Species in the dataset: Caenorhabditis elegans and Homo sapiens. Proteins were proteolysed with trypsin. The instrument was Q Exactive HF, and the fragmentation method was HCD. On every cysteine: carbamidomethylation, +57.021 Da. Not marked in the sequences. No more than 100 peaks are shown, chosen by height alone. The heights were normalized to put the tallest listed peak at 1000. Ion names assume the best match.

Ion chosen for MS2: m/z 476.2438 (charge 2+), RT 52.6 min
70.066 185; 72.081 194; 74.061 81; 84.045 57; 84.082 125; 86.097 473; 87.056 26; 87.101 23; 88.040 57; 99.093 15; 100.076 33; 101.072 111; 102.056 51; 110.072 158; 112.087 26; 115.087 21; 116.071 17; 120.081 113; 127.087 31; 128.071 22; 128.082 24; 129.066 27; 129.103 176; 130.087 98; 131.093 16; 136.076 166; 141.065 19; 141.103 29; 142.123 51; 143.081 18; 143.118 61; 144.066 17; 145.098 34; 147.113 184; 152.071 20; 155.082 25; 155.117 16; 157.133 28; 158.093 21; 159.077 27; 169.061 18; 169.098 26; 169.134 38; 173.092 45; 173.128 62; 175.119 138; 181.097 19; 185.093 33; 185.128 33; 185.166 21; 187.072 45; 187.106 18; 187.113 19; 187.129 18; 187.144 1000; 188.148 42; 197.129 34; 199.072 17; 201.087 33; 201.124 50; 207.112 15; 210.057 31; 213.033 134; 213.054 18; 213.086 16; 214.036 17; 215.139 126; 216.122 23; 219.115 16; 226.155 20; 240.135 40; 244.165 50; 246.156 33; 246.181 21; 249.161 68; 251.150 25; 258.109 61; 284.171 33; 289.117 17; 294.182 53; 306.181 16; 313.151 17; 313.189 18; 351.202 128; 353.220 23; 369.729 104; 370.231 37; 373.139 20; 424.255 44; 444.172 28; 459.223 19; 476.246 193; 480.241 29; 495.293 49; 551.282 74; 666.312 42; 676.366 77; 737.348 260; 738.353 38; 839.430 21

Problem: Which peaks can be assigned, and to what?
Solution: 147.113 [y1+]; 294.182 [y2+]; 351.202 [y3+]; 480.241 [y4+]; 551.282 [y5+]; 666.312 [y6+]; 737.348 [y7+]; 215.139 [b2+]; 129.103 [y1-H2O+]; 130.087 [y1-NH3+]; 197.129 [b2-H2O+]; 74.061 [a1+]; 187.144 [a2+]; 476.246 [prec++]; 157.133 [int(IA-CO)]; 159.077 [int(AD-CO)]; 173.092 [int(AE-CO)]; 185.128 [int(IA)]; 187.072 [int(AD)]; 201.087 [int(AE)]; 258.109 [int(ADA)]; 373.139 [int(DAEG)]; 84.045 [imm E-H2O]; 84.082 [imm K-NH3]; 86.097 [imm L/I]; 88.040 [imm D]; 102.056 [imm E]; 120.081 [imm F]; 87.101 [imm L/I iso1]; 188.148 [a2+ iso1]; 738.353 [y7+ iso1]

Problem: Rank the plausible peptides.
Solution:
- TIADAEGFK, 0.99